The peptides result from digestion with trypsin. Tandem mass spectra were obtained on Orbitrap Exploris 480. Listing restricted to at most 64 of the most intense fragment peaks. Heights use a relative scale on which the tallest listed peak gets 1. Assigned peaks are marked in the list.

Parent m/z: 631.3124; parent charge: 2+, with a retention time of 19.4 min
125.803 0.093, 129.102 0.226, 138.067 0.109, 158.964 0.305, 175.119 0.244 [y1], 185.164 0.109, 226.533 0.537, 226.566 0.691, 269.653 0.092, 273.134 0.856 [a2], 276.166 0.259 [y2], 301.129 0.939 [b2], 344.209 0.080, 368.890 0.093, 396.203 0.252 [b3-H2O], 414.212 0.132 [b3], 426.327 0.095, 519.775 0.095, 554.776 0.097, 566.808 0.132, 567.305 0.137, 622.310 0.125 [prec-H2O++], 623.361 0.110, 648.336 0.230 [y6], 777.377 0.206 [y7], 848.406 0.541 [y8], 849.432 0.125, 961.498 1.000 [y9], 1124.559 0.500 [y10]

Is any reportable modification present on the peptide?
Nope.

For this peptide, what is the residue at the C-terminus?
Arginine [R].

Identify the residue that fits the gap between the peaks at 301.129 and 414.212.
Gap: 113.083 | Match: leucine or isoleucine (L/I) | Residue mass: 113.084

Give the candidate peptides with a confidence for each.
HYLAEAATETR
Probability: 99%